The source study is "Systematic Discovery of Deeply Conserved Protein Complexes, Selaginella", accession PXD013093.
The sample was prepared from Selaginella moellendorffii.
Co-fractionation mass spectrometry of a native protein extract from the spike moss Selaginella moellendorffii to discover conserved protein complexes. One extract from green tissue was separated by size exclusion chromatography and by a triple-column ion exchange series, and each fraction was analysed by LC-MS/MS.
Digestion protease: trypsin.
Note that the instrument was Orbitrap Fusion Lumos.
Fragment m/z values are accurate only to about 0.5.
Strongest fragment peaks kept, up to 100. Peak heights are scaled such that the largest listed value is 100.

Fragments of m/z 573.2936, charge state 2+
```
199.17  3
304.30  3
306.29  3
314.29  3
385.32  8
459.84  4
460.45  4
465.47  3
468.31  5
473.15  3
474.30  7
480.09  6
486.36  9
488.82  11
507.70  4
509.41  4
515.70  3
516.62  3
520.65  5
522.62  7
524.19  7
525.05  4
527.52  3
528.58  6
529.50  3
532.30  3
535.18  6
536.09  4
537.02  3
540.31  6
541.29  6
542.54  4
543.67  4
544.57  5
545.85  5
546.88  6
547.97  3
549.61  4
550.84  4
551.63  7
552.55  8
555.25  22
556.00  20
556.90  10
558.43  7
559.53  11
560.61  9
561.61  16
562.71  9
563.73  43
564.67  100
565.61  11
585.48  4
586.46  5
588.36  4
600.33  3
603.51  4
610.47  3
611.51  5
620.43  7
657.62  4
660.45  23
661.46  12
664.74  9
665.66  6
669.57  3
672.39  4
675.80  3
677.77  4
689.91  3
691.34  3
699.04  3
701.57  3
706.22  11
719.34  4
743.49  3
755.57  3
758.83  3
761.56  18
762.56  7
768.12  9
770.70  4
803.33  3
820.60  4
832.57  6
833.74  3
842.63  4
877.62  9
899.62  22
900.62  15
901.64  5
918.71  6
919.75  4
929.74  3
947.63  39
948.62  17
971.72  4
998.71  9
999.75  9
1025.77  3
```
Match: VVDATGEAVER - 0.99
Modified residues: none; Calculated mass: 1144.5724 Da; Precursor mass error: +0.2 ppm; Cleavages seen: 8 of 10; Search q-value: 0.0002; Order not shown by the fragments: A8-V9
Fragment annotation: 199.17 is b2, 304.30 is y2, 314.29 is b3, 468.31 is b5-H2O, 486.36 is b5, 564.67 is parent-H2O 2+, 585.48 is y5-H2O, 603.51 is y5, 660.45 is y6, 661.46 is y6 13C, 672.39 is b7, 761.56 is y7, 762.56 is y7 13C, 832.57 is y8, 833.74 is y8 13C, 842.63 is b9, 947.63 is y9, 948.62 is y9 13C, 971.72 is b10